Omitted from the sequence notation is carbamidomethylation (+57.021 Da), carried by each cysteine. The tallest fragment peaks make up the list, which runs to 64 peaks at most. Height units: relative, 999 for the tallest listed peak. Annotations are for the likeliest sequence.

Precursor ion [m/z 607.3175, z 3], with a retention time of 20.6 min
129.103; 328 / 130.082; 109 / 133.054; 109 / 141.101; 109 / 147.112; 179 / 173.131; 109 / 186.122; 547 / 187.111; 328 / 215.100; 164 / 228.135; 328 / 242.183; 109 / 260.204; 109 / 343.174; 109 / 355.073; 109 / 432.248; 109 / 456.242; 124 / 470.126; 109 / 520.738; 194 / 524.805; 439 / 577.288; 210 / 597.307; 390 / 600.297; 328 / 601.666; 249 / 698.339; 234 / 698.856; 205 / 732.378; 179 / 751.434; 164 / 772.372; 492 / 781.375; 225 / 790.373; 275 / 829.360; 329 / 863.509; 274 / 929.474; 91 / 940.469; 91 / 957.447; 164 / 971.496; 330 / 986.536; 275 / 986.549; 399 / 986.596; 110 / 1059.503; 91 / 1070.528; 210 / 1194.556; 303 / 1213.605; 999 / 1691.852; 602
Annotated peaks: 147.112 y1 +K, 432.248 y7^2, 524.805 y9^2 +GK, 732.378 y13^2, 1691.852 y15 +ID, 242.183 b2 +KI, 600.297 b5 +DQD, 829.360 b8 +GDG, 957.447 b9 +K, 1070.528 b10 +I, 129.103 y1-H2O, 781.375 y14-NH3^2, 577.288 b11-H2O^2, 772.372 b14-NH3^2
Possible peptides:
  KIDQDGDGKITLM(ox)ELK (prob. 99%)
Formula: C77H134N20O28S
Calculated monoisotopic mass: 1818.9397 Da
Mass error: -5.0 ppm
Matched intensity: 36%
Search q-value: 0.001
Protein's organism: Opisthorchis viverrini
Residues whose order the peaks leave open: Q4-D5, G6-D7, T11-L15

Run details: Sample organism: Opisthorchis viverrini. Conditions of this sample: material: extracellular vesicles pelleting at 15,000 g (microvesicles); extract: EV cargo (luminal) proteins. Cleaved with trypsin. Data acquired on TripleTOF 6600.